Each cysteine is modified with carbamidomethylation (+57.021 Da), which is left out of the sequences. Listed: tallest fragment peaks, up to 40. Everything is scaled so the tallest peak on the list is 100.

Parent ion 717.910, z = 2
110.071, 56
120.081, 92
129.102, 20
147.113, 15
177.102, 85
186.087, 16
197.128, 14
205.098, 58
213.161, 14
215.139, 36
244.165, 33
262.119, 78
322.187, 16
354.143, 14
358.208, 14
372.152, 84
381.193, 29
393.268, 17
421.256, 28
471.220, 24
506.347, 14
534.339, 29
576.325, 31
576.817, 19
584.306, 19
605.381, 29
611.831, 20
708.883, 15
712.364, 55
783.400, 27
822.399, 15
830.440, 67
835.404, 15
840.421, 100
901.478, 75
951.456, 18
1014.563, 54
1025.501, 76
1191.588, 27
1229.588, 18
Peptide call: VLAHLAPLFDNPK
Probability: 99%
Mods: none; Chemical formula: C68H107N17O17; Monoisotopic mass: 1433.8031 Da; Share of listed intensity explained: 39%; Bond coverage: 7 of 12; Organism: Mus musculus; Precursor neutral mass: 1433.805 Da
Explained peaks:
| m/z | ion |
|---|---|
| 147.113 | y(1) +K |
| 244.165 | y(2) +P |
| 358.208 | y(3) +N |
| 830.440 | y(7) |
| 901.478 | y(8) +A |
| 1014.563 | y(9) +L |
| 611.831 | y(11)++ +AH |
| 213.161 | b(2) +VL |
| 421.256 | b(4) +AH |
| 534.339 | b(5) +L |
| 605.381 | b(6) +A |
| 129.102 | y(1)-H2O |
| 506.347 | a(5) |
| 322.187 | int(LAH) |
| 110.071 | imm H |
| 120.081 | imm F |
Probably co-isolated: GFGFGQGAGALVHSE/2 at m/z 717.35, with b(2) 205.098, b(3) 262.119, y(3) 372.152, y(4) 471.220, y(5) 584.306, y(7) 712.364, y(8) 783.400, y(9) 840.421, y(11) 1025.501, y(13) 1229.588

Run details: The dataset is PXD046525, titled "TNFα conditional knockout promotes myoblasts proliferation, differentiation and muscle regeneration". Source species: Mus musculus. Sample details: material: primary myoblasts; genotype: floxed control (Tnf flox); time: 2 days differentiation; extract: nuclear protein fraction. Digestion: trypsin. Mass spectrometer: Orbitrap Exploris 480. Fragmentation method: HCD.